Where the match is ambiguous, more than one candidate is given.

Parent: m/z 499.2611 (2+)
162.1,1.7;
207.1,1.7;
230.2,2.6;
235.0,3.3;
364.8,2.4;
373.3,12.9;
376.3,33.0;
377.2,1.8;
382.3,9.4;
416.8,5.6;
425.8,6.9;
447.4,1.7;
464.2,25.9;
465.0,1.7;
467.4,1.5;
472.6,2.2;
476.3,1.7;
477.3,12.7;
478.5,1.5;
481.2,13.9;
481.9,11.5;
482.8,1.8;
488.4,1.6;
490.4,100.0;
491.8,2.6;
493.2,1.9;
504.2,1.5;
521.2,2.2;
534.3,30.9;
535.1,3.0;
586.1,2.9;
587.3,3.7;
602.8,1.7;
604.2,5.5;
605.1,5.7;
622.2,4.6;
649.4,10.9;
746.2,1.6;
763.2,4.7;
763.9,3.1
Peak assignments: y1 at 376.3; y2 at 477.3; y3 at 534.3; y4 at 649.4; y5(2+) at 382.3; y6(2+) at 425.8; b2 at 235.0; b4 at 464.2; b5 at 521.2; b6 at 622.2; y5-H2O(2+) at 373.3; y6-H2O(2+) at 416.8; b6-H2O at 604.2; b6-NH3 at 605.1; precursor-H2O(2+) at 490.4; y1+i at 377.2; b4+i at 465.0
Possible peptides:
- FSNDGTK[TMT6plex] (99%)
Monoisotopic mass: 996.5079 Da
Mass error: -0.3 ppm
Cleavages seen: 6 of 6
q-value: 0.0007
Measured neutral mass: 996.508 Da
Order not shown by the fragments: none

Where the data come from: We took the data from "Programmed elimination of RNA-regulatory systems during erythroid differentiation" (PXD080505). The study's record names Homo sapiens and Mus musculus. Experimental condition: material: sorted blood reticulocytes; method: TMT multiplexed, SPS-MS3 with FAIMS; fraction: BPRP fraction 07. Protein cleavage by trypsin. MS2 fragmentation method: CID. Low-resolution MS/MS; allow 0.5 m/z on fragment masses.